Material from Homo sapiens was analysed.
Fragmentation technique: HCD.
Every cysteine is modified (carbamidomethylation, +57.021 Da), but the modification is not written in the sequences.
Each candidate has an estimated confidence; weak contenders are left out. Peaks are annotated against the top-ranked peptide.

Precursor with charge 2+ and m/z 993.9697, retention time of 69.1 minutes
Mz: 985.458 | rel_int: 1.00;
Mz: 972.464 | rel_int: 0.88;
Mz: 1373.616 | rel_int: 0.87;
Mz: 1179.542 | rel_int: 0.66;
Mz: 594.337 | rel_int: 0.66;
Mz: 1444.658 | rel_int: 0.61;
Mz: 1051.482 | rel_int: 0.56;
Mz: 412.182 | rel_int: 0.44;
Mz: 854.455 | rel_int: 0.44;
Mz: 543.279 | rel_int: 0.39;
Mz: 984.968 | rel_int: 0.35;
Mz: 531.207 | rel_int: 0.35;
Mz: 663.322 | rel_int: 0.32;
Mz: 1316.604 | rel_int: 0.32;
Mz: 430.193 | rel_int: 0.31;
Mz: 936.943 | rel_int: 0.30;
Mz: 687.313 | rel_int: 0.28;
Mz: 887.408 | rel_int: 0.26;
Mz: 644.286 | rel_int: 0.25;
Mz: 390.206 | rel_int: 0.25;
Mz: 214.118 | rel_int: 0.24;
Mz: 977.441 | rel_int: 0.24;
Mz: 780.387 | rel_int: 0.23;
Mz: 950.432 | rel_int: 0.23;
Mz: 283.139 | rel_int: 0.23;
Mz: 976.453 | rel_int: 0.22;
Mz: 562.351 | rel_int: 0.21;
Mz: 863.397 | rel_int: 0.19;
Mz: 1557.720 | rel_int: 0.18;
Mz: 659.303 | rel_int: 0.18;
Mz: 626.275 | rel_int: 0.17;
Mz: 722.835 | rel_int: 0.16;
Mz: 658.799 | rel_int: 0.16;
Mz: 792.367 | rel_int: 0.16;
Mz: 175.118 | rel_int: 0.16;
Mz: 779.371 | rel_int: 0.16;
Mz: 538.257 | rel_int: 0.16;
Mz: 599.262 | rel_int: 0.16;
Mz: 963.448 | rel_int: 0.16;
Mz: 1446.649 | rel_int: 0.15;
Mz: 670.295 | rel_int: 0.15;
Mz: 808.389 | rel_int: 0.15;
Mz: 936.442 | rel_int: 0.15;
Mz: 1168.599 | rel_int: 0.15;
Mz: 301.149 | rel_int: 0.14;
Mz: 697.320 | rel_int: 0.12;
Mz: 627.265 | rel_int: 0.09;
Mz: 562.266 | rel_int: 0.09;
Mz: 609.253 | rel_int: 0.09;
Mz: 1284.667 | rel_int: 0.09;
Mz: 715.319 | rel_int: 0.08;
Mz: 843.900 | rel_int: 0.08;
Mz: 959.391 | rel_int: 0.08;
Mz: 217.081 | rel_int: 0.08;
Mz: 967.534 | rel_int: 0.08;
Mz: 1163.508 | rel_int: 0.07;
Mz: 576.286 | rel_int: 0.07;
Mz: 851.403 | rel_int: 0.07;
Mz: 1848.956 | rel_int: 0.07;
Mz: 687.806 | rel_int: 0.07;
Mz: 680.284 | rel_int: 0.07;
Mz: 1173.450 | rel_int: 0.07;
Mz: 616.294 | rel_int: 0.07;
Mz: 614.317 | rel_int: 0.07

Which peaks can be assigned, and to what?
{"175.118": "y1", "214.118": "b2", "217.081": "int SE", "283.139": "b3-18", "301.149": "b3", "390.206": "y4", "412.182": "b4-18", "430.193": "b4", "543.279": "b5", "576.286": "y5", "614.317": "b6", "658.799": "y12(2+)", "659.303": "y12(2+) 13C", "663.322": "y6", "687.313": "y13(2+)", "697.320": "b14-18(2+)", "722.835": "y14(2+)", "779.371": "y15(2+)", "792.367": "y7", "808.389": "b8", "843.900": "y16(2+)", "863.397": "y8", "887.408": "y17(2+)", "936.442": "b9", "936.943": "y18(2+)", "950.432": "y9", "984.968": "precursor-18(2+)", "985.458": "precursor-17(2+)", "1051.482": "y10", "1179.542": "y11", "1316.604": "y12", "1373.616": "y13", "1444.658": "y14", "1557.720": "y15"}

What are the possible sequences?
(+43.01)-AVSELAGHQTSAESWGTGR
Reliability: near certain

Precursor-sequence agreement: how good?
Referenced to the computed m/z of 993.9668, the error is +2.9 ppm.

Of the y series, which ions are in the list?
y1, y4, y5, y6, y7, y8, y9, y10, y11, y12, y13, y14, y15, y16, y17 and y18.

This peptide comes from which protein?
Large ribosomal subunit protein uL4 (RPL4, P36578), residues 53 to 71.

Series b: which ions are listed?
b2, b3, b4, b5, b6, b8 and b9.